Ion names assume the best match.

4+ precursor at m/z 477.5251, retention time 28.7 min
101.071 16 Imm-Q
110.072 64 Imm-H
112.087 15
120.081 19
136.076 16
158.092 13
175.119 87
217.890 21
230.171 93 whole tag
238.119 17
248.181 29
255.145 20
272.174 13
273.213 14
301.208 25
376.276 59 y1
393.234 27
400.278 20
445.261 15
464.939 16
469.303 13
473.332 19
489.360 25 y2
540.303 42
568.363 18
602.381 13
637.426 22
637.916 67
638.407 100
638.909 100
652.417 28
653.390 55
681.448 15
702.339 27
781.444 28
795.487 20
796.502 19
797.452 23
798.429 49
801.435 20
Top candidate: (tmt)-NHILAGNEDPQLK(tmt) 60%; or other 40%
Precursor neutral mass: 1906.071 Da

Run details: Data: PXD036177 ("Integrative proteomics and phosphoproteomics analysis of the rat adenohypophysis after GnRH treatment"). Biological source: Rattus norvegicus. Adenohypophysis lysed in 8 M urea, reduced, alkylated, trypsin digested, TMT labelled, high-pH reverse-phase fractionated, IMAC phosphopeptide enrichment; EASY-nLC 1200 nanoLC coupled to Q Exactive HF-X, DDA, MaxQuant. The sample: material: adenohypophysis; multiplexed conditions: negative control and GnRH (gonadorelin) treated. Digestion was done with trypsin. Spectra were acquired by HCD fragmentation.